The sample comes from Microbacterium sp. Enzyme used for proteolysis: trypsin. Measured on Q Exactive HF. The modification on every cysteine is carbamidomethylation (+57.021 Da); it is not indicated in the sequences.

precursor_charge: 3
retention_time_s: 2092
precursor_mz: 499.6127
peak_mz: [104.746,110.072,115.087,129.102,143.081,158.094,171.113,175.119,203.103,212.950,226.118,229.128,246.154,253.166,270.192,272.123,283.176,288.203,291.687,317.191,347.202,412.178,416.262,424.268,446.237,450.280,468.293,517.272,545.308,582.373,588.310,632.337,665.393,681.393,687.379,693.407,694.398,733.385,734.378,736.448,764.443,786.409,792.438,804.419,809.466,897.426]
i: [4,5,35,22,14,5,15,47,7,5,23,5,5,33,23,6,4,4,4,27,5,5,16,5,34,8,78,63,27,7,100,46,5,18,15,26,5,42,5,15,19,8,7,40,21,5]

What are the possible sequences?
#1 LRPTPQATSEQLR: 99%

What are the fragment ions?
175.119 y1 +R; 288.203 y2 +L; 416.262 y3 +Q; 545.308 y4 +E; 632.337 y5 +S; 733.385 y6 +T; 804.419 y7 +A; 270.192 b2 +LR; 468.293 b4 +PT; 283.176 b5++ +P; 693.407 b6 +Q; 347.202 b6++; 764.443 b7 +A; 158.094 y1-NH3; 786.409 y7-H2O; 253.166 b2-NH3; 450.280 b4-H2O; 736.448 a7; 226.118 internal PQ
Further peaks fit a co-eluting peptide: KLRPGEQVAAEAAR (3+), giving 246.154 y2; 317.191 y3; 446.237 y4; 517.272 y5; 588.310 y6; 687.379 y7; 809.466 b7